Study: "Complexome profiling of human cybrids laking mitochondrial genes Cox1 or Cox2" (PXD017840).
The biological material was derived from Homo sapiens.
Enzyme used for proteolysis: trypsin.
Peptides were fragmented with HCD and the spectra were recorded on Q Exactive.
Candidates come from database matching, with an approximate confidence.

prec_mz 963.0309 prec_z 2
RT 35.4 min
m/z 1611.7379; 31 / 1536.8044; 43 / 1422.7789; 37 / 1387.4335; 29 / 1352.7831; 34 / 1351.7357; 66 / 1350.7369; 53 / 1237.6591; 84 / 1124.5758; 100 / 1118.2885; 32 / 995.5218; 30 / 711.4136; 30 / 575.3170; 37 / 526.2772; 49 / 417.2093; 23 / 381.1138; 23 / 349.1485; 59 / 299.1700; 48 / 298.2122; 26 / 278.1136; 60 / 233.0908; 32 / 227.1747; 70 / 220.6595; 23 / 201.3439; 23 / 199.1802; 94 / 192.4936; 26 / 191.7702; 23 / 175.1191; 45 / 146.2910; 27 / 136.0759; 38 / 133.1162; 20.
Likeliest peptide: IIYNALIENELLGFFR
Certainty: good, 90%
PTMs: none
Monoisotopic mass: 1924.0458 Da
Explained intensity: 65%
Bonds covered: 7 of 15
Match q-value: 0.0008
Order taken from the database: Y3-A5, N9-L12, G13-F15
Assigned peaks: 175.1191 y1 +R; 526.2772 y4 +GFF; 995.5218 y8; 1124.5758 y9 +E; 1237.6591 y10 +I; 1350.7369 y11 +L; 227.1747 b2 +II; 575.3170 b5 +YNA; 199.1802 a2; 278.1136 internal YN; 298.2122 internal ALI; 299.1700 internal NAL; 349.1485 internal YNA; 136.0759 imm Y; 1351.7357 y11 iso1